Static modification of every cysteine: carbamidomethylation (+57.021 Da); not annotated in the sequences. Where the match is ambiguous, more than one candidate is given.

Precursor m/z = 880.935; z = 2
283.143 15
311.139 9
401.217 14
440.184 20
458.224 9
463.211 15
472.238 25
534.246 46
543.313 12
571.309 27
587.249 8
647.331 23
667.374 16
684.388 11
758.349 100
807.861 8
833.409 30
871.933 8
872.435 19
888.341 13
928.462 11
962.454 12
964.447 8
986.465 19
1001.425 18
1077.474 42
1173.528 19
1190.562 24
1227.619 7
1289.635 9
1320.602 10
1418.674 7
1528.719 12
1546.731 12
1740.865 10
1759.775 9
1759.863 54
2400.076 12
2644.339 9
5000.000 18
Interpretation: ITQEVLDEWLACQR (high, 99%)
PTMs: only the fixed ones
Elemental formula: C76H121N21O25S
Share of listed intensity explained: 53%
Cleavages seen: 10 of 13
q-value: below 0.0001
Precursor neutral mass: 1759.855 Da
Residues the ladder does not order: I1-T2, C12-R14
Assigned peaks:
- 463.211: y3 +CQR
- 534.246: y4 +A
- 647.331: y5 +L
- 833.409: y6 +W
- 962.454: y7 +E
- 1077.474: y8 +D
- 1190.562: y9 +L
- 1289.635: y10 +V
- 1418.674: y11 +E
- 1546.731: y12 +Q
- 472.238: b4
- 571.309: b5 +V
- 684.388: b6 +L
- 928.462: b8 +DE
- 1227.619: b10 +WL
- 1173.528: y9-NH3
- 1528.719: y12-H2O
- 667.374: b6-NH3
- 543.313: a5
- 871.933: p-H2O(2+)
- 872.435: p-NH3(2+)
- 458.224: int. TQEV
Probably co-isolated: FYEFGEDIPEMPER (2+, m/z 879.89): b2 311.139, y3 401.217, b3 440.184, b4 587.249, y6 758.349, b7 888.341, y8 986.465, b8 1001.425

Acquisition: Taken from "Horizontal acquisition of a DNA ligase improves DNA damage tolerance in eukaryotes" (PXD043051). Origin (species): Adineta vaga. Recorded for this sample: material: whole animal soluble protein extract. Protein cleavage by trypsin. Instrument = timsTOF Pro.